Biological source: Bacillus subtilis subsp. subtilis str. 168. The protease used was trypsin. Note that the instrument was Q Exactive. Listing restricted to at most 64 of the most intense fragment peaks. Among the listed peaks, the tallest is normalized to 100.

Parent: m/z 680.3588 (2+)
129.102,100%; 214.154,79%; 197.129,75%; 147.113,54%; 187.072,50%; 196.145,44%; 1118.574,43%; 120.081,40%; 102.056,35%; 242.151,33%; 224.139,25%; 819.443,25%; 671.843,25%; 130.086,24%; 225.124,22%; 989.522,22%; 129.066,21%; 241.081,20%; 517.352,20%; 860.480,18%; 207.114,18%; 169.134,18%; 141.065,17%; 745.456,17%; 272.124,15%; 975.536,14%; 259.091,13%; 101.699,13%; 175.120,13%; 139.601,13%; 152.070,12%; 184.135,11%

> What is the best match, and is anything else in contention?
QLEEDIDRLTK (confidence 0.99)

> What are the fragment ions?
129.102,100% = y1-H2O; 214.154,79% = a2; 197.129,75% = ?; 147.113,54% = y1; 187.072,50% = ?; 196.145,44% = ?; 1118.574,43% = y9; 120.081,40% = ?; 102.056,35% = imm. E; 242.151,33% = b2; 224.139,25% = b2-H2O; 819.443,25% = ?; 671.843,25% = p-NH3++; 130.086,24% = y1-NH3; 225.124,22% = b2-NH3; 989.522,22% = y8; 129.066,21% = ?; 241.081,20% = internal-EE-H2O; 517.352,20% = y4; 860.480,18% = y7; 207.114,18% = ?; 169.134,18% = ?; 141.065,17% = ?; 745.456,17% = y6; 272.124,15% = ?; 975.536,14% = ?; 259.091,13% = internal-EE; 101.699,13% = ?; 175.120,13% = ?; 139.601,13% = ?; 152.070,12% = ?; 184.135,11% = ?

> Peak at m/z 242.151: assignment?
The peak at m/z 242.151 is b2: the first 2 residues (QL), charge 1+.

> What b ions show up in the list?
b2.

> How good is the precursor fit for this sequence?
Calc. m/z 680.3594, error -0.8 ppm.

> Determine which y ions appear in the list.
y1, y4, y6, y7, y8 and y9.